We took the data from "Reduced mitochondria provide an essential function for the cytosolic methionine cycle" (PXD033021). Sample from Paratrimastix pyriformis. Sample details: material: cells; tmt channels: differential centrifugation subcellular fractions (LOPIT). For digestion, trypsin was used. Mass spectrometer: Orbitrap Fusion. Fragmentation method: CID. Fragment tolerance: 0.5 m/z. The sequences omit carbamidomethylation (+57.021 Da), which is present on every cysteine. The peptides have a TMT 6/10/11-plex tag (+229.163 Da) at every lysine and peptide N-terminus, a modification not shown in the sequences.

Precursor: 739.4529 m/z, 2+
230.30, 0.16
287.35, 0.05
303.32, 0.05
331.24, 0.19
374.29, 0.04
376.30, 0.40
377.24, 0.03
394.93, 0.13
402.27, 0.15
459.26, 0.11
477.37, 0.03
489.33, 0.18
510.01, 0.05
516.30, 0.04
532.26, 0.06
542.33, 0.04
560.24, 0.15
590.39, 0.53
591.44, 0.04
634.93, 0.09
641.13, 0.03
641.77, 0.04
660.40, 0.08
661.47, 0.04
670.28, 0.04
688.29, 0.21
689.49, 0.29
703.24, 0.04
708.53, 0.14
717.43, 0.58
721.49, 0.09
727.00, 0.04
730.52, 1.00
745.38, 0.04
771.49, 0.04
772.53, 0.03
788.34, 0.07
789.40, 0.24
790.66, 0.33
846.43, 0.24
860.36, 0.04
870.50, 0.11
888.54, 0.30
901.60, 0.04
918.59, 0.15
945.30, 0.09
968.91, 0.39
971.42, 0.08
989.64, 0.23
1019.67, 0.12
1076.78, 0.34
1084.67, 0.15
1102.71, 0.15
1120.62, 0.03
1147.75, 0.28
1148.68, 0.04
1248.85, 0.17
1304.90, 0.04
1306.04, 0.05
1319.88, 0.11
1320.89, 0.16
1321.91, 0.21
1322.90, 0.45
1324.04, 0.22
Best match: TAGTQTVTLK (prob. 99%)
Modifications: only the fixed ones | Elemental formula: C59[13C]8H118N14[15N]2O20 | Monoisotopic mass: 1476.8917 Da | Mass error: -0.3 ppm | Matched intensity: 61% | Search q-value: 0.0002 | Order not fixed by the main ion series: none
Peaks accounted for:
precursor-H2O++ 730.52
y(3)+ 590.39
y(1)+ 376.30
y(8)+ 1076.78
y(5)+ 790.66
b(7)+ 888.54
y(4)+ 689.49
y(9)+ 1147.75
b(6)+ 789.40
b(8)+ 989.64
b(5)+ 688.29
b(1)+ 331.24
y(2)+ 489.33
y(6)+ 918.59
b(9)-H2O+ 1084.67
b(2)+ 402.27
b(9)+ 1102.71
b(4)+ 560.24
y(7)+ 1019.67
b(7)-H2O+ 870.50
b(3)+ 459.26
a(5)+ 660.40
b(8)-H2O+ 971.42
a(4)+ 532.26
a(1)+ 303.32
b(6)-H2O+ 771.49
y(6)-NH3+ 901.60
a(2)+ 374.29
y(9)+ iso1 1148.68
b(4)-H2O+ 542.33
y(3)+ iso1 591.44
b(5)-H2O+ 670.28
y(1)+ iso1 377.24